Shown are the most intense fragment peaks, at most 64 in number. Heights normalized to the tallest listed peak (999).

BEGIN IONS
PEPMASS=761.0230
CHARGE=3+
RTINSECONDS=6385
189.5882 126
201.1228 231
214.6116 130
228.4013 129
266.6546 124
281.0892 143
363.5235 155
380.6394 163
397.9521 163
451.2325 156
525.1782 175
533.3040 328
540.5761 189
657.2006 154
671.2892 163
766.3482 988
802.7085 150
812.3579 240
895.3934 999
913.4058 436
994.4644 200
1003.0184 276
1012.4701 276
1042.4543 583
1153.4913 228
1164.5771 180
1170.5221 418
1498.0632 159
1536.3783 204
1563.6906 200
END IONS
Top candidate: ALEHM[Oxidation]VDTVVQFEGENYQR (probable, 90%)
Modifications: oxidation on M5
Mass error: -0.4 ppm
Explained intensity: 59%
Protein: DNA repair protein RadA (radA, Q8KD59)
Residues: 225-243
Species: Chlorobaculum tepidum
Neutral mass: 2280.047 Da
Matched peaks:
mz,ion
766.3482,y6+
895.3934,y7+
1042.4543,y8+
1170.5221,y9+
451.2325,b4+
812.3579,b7+
913.4058,b8+
1012.4701,b9+
1153.4913,y9-NH3+
994.4644,b9-H2O+
201.1228,internal TV

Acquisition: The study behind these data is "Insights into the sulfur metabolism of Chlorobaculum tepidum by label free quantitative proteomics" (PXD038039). Sample from Chlorobaculum tepidum TLS. Conditions of this sample: material: whole cell lysate; time: 40 hours post incubation. The proteins underwent trypsin digestion. Fragmentation by HCD.